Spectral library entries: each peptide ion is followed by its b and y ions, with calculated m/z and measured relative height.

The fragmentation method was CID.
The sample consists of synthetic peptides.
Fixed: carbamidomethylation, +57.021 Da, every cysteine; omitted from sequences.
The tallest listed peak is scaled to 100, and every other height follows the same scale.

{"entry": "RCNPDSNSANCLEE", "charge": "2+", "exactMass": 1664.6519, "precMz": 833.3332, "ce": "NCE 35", "ions": {"277.103": [6.1, "y2"], "317.139": [0.9, "b2"], "390.187": [5.4, "y3"], "431.182": [12.9, "b3"], "466.188": [1.8, "b8^2+"], "501.707": [8.0, "b9^2+"], "528.235": [8.1, "b4"], "550.218": [9.7, "y4"], "638.743": [10.8, "b11^2+"], "643.262": [19.4, "b5"], "664.261": [22.3, "y5"], "695.285": [28.6, "b12^2+"], "730.294": [8.8, "b6"], "735.298": [11.2, "y6"], "759.807": [100.0, "b13^2+"], "822.330": [7.9, "y7"], "844.337": [17.1, "b7"], "931.369": [9.5, "b8"], "936.373": [5.4, "y8"], "1002.406": [35.8, "b9"], "1023.405": [5.0, "y9"], "1116.449": [20.5, "b10"], "1138.432": [2.6, "y10"], "1235.484": [11.2, "y11"], "1276.479": [11.7, "b11"], "1349.527": [2.7, "y12"], "1389.563": [26.8, "b12"], "1518.606": [1.0, "b13"]}}

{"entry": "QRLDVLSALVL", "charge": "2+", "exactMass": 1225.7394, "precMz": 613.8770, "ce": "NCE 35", "ions": {"231.170": [5.4, "y2"], "285.167": [0.4, "b2"], "344.254": [0.9, "y3"], "363.219": [0.1, "b6^2+"], "398.251": [0.5, "b3"], "406.735": [0.3, "b7^2+"], "415.292": [0.7, "y4"], "442.253": [13.5, "b8^2+"], "498.795": [75.7, "b9^2+"], "502.324": [1.5, "y5"], "513.278": [2.9, "b4"], "548.330": [100.0, "b10^2+"], "549.848": [1.6, "y10^2+"], "714.476": [0.3, "y7"], "725.430": [4.5, "b6"], "812.462": [1.8, "b7"], "829.503": [0.1, "y8"], "883.500": [9.8, "b8"], "942.587": [0.2, "y9"], "996.584": [20.9, "b9"], "1095.652": [0.9, "b10"], "1098.688": [0.1, "y10"]}}

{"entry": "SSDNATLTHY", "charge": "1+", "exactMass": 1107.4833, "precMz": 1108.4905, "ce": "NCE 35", "ions": {"319.140": [10.3, "y2"], "404.141": [1.8, "b4"], "420.188": [37.7, "y3"], "475.178": [5.8, "b5"], "533.272": [17.4, "y4"], "576.226": [5.0, "b6"], "634.320": [23.3, "y5"], "689.310": [8.2, "b7"], "705.357": [10.6, "y6"], "790.358": [16.5, "b8"], "819.400": [53.0, "y7"], "927.417": [100.0, "b9"], "934.427": [12.1, "y8"], "1021.458": [1.5, "y9"]}}

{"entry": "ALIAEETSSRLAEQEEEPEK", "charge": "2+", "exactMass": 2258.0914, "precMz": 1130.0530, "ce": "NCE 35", "ions": {"369.250": [2.1, "b4"], "373.208": [32.0, "y3"], "498.292": [3.6, "b5"], "502.251": [10.6, "y4"], "529.777": [0.6, "b10^2+"], "586.320": [0.2, "b11^2+"], "601.283": [0.3, "y10^2+"], "621.838": [0.7, "b12^2+"], "627.335": [2.8, "b6"], "631.293": [13.7, "y5"], "679.333": [1.0, "y11^2+"], "686.359": [2.1, "b13^2+"], "722.849": [0.8, "y12^2+"], "728.383": [1.5, "b7"], "750.389": [0.2, "b14^2+"], "760.336": [14.2, "y6"], "766.365": [2.3, "y13^2+"], "814.910": [1.7, "b15^2+"], "815.415": [2.9, "b8"], "816.889": [9.9, "y14^2+"], "879.431": [0.3, "b16^2+"], "881.411": [10.0, "y15^2+"], "888.395": [15.6, "y7"], "902.447": [1.8, "b9"], "943.953": [2.6, "b17^2+"], "981.450": [10.7, "y17^2+"], "992.479": [3.2, "b18^2+"], "1017.437": [17.3, "y8"], "1037.992": [13.7, "y18^2+"], "1058.548": [20.9, "b10"], "1088.474": [17.2, "y9"], "1171.632": [17.2, "b11"], "1201.558": [10.0, "y10"], "1242.669": [36.1, "b12"], "1357.659": [4.9, "y11"], "1371.711": [60.9, "b13"], "1444.691": [8.3, "y12"], "1499.770": [25.4, "b14"], "1531.724": [7.9, "y13"], "1628.813": [28.3, "b15"], "1632.771": [17.0, "y14"], "1757.855": [35.8, "b16"], "1761.814": [4.8, "y15"], "1886.898": [100.0, "b17"], "1890.856": [2.8, "y16"], "1961.893": [2.7, "y17"]}}

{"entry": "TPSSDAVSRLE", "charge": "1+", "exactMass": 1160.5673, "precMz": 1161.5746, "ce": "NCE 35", "ions": {"417.246": [0.6, "y3"], "488.199": [1.0, "b5"], "504.278": [1.7, "y4"], "559.236": [0.4, "b6"], "603.346": [2.4, "y5"], "658.304": [1.6, "b7"], "674.383": [100.0, "y6"], "745.336": [0.5, "b8"], "789.410": [4.2, "y7"], "876.442": [6.8, "y8"], "901.437": [20.8, "b9"], "963.474": [47.1, "y9"], "1014.521": [22.3, "b10"], "1060.527": [4.6, "y10"]}}

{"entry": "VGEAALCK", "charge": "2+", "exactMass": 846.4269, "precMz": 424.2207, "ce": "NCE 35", "ions": {"147.113": [16.0, "y1"], "157.097": [32.3, "b2"], "246.136": [51.3, "y4^2+"], "281.655": [0.5, "y5^2+"], "286.140": [32.2, "b3"], "307.143": [54.8, "y2"], "346.176": [16.9, "y6^2+"], "357.177": [38.2, "b4"], "374.687": [6.9, "y7^2+"], "420.228": [1.2, "y3"], "428.214": [0.9, "b5"], "491.265": [83.3, "y4"], "541.298": [14.0, "b6"], "562.302": [100.0, "y5"], "691.344": [67.6, "y6"], "701.329": [16.5, "b7"], "748.366": [81.4, "y7"]}}

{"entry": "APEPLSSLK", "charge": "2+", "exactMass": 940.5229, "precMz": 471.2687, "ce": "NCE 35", "ions": {"147.113": [0.8, "y1"], "169.097": [10.1, "b2"], "260.197": [1.1, "y2"], "274.176": [0.5, "y5^2+"], "298.140": [17.6, "b3"], "322.703": [1.0, "y6^2+"], "347.229": [3.7, "y3"], "387.224": [0.8, "y7^2+"], "395.193": [0.2, "b4"], "434.261": [11.6, "y4"], "435.750": [100.0, "y8^2+"], "508.277": [1.1, "b5"], "547.345": [2.8, "y5"], "595.309": [0.6, "b6"], "644.398": [69.8, "y6"], "682.341": [0.4, "b7"], "773.440": [28.3, "y7"], "795.425": [1.8, "b8"], "870.493": [2.6, "y8"]}}

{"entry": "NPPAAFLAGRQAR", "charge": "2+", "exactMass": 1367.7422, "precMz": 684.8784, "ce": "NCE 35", "ions": {"212.103": [3.5, "b2"], "246.156": [6.1, "y2"], "309.156": [5.3, "b3"], "374.215": [12.4, "y3"], "380.193": [10.1, "b4"], "386.233": [4.6, "y7^2+"], "451.230": [8.5, "b5"], "459.767": [3.5, "y8^2+"], "495.286": [7.8, "y9^2+"], "498.275": [1.9, "b10^2+"], "530.316": [4.9, "y4"], "530.804": [4.9, "y10^2+"], "562.304": [8.1, "b11^2+"], "579.331": [73.0, "y11^2+"], "587.337": [8.6, "y5"], "597.823": [20.5, "b12^2+"], "598.298": [28.2, "b6"], "627.857": [100.0, "y12^2+"], "658.374": [29.6, "y6"], "711.382": [7.4, "b7"], "771.458": [7.6, "y7"], "782.420": [4.8, "b8"], "839.441": [5.7, "b9"], "918.527": [10.2, "y8"], "989.564": [7.3, "y9"], "995.542": [10.6, "b10"], "1060.601": [8.1, "y10"], "1123.601": [5.2, "b11"], "1157.654": [17.3, "y11"], "1194.638": [36.0, "b12"]}}

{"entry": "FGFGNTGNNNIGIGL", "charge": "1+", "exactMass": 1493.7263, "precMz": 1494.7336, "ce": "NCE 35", "ions": {"472.313": [0.6, "y5"], "523.230": [2.6, "b5"], "586.356": [1.6, "y6"], "624.278": [1.7, "b6"], "681.299": [1.6, "b7"], "700.399": [2.6, "y7"], "795.342": [7.9, "b8"], "814.442": [2.9, "y8"], "871.463": [8.7, "y9"], "909.385": [15.2, "b9"], "972.511": [35.3, "y10"], "1023.428": [24.5, "b10"], "1086.554": [7.2, "y11"], "1136.512": [92.4, "b11"], "1143.575": [15.7, "y12"], "1193.533": [15.3, "b12"], "1290.644": [29.3, "y13"], "1306.617": [100.0, "b13"], "1347.665": [6.5, "y14"], "1363.639": [19.1, "b14"]}}